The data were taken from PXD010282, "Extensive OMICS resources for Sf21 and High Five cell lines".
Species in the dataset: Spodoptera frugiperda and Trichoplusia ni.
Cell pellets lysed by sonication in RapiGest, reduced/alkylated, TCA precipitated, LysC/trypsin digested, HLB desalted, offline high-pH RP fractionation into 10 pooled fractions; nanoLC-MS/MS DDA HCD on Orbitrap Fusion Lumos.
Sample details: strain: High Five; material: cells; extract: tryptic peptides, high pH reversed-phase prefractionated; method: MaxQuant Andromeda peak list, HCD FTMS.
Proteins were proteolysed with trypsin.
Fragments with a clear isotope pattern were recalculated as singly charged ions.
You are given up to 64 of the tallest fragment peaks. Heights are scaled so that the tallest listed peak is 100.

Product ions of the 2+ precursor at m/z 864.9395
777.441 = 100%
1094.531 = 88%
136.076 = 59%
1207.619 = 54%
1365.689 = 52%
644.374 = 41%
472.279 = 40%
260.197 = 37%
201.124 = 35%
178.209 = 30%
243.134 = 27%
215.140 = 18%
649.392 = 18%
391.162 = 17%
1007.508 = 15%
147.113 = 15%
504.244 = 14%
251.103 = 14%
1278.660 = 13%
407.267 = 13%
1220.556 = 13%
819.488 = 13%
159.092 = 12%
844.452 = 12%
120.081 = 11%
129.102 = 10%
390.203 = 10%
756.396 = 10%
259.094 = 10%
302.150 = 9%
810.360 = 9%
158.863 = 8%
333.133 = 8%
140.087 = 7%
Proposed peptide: ISYSALSNEDIEFLK (99%)
Mods: none
Calculated monoisotopic mass: 1727.8618 Da
Explained intensity: 60%
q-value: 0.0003
Taxon: Trichoplusia ni
Order not fixed by the main ion series: I1-S2, N8-D10, I11-E12
Assignments:
mz,ion
1094.531,y9
136.076,imm Y
1207.619,y10
1365.689,y12
260.197,y2
201.124,b2
243.134,int. IE
215.140,int. IE-CO
649.392,y5
1007.508,y8
147.113,y1
504.244,b5-H2O
251.103,int. SY
1278.660,y11
407.267,y3
120.081,imm F
129.102,y1-H2O
390.203,int. IEF